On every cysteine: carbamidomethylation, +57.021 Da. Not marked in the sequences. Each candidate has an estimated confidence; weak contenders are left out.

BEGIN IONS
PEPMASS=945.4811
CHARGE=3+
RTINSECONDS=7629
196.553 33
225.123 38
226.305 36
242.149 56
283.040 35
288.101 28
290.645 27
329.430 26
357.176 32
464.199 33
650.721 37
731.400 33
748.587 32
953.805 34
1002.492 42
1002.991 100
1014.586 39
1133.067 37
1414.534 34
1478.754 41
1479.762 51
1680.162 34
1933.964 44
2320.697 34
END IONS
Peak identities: 731.400 y7, 1014.586 y10 +GLI, 1478.754 y14, 1002.492 y20(2+), 242.149 b2 +LQ, 357.176 b3 +D, 225.123 b2-17, 1479.762 y14 isotope
Peptide call: LQDTILFPEGGGQPDDHGLIGDVSVVR
Probability: 60%
Measured neutral mass: 2833.421 Da

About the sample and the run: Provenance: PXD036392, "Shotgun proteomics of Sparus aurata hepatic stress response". Origin (species): Sparus aurata. Sample conditions: material: liver; trial: overcrowding; time: 54 days. Proteolysis: trypsin. The instrument used was Q Exactive.